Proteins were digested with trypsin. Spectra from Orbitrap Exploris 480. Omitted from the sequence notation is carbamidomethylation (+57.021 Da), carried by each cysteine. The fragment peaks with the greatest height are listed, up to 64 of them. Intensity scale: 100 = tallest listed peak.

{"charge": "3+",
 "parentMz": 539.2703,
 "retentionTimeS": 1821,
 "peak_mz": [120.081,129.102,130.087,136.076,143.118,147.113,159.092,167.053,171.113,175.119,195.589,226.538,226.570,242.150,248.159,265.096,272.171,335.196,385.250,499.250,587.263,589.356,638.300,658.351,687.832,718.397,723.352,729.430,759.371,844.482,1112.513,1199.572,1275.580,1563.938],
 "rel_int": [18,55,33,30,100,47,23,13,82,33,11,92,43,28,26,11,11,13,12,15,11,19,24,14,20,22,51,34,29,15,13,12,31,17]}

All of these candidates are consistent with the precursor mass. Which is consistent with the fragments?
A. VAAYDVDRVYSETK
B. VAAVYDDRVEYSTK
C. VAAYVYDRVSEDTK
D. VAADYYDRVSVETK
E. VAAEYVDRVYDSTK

VAAVYDDRVEYSTK, candidate B.

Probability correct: 0.99
Assignments:
147.113  y1
248.159  y2
335.196  y3
499.250  y8++
1112.513  y9
1275.580  y10
638.300  y10++
687.832  y11++
723.352  y12++
171.113  b2
242.150  b3
129.102  y1-H2O
130.087  y1-NH3
159.092  y3-H2O++
143.118  a2
136.076  immonium Y